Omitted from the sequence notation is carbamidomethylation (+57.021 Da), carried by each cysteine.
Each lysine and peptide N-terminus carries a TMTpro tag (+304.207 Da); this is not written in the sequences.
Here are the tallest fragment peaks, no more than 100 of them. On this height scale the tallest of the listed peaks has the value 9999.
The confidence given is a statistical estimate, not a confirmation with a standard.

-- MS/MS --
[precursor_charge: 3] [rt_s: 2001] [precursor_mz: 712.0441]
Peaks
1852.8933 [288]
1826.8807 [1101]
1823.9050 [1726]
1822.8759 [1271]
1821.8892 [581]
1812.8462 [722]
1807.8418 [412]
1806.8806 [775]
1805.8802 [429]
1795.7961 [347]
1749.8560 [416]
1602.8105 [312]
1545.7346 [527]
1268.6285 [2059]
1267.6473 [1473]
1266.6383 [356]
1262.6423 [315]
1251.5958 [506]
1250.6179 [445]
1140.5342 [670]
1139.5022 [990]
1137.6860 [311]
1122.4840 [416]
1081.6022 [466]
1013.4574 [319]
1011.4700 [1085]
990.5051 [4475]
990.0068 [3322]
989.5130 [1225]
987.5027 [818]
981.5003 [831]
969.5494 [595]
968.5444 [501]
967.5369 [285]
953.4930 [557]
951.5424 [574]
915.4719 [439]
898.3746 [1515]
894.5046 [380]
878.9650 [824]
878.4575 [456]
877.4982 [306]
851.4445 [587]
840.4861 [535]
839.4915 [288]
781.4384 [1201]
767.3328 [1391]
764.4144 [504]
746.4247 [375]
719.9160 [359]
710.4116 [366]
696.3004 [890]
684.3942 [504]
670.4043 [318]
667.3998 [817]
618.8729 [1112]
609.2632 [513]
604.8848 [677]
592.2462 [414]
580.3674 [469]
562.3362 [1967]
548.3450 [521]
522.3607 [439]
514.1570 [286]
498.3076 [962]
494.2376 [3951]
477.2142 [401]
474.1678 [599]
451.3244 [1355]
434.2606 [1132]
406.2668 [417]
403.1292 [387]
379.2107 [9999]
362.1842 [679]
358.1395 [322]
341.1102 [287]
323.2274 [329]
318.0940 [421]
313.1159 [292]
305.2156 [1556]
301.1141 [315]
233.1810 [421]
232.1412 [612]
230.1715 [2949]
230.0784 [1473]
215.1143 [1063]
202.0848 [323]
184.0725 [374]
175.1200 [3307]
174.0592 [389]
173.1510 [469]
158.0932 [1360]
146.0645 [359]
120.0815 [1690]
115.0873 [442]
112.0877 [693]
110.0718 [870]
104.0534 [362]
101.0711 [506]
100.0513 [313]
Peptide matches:
1. EKEQLMASDDFGR 99%
Modified residues: only the fixed ones | Formula: C79[13C]14H150N20[15N]4O30S | Calculated mass: 2133.1021 Da | Precursor mass error: +3.9 ppm | Explained intensity: 45% | Bonds covered: 11 of 12 | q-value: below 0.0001 | Taxon: Mus musculus | Residues whose order the peaks leave open: K2-E3
Identified fragments:
- 101.0711: imm Q
- 104.0534: imm M
- 112.0877: imm R-NH3
- 120.0815: imm F
- 158.0932: y1-NH3
- 175.1200: y1
- 215.1143: y2-NH3
- 232.1412: y2
- 305.2156: tag ion
- 318.0940: SDD internal
- 362.1842: y3-NH3
- 379.2107: y3
- 406.2668: a1
- 434.2606: b1
- 477.2142: y4-NH3
- 494.2376: y4
- 498.3076: b3²⁺
- 562.3362: b4²⁺
- 592.2462: y5-NH3
- 609.2632: y5
- 618.8729: b5²⁺
- 684.3942: b6²⁺
- 696.3004: y6
- 719.9160: b7²⁺
- 767.3328: y7
- 878.4575: b10²⁺
- 878.9650: b10²⁺ iso1
- 898.3746: y8
- 1011.4700: y9
- 1122.4840: y10-NH3
- 1139.5022: y10

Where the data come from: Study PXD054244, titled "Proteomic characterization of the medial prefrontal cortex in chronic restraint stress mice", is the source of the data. The sample comes from Mus musculus. The sample: material: medial prefrontal cortex. For digestion, trypsin was used. The mass spectrometer was Orbitrap Fusion Lumos.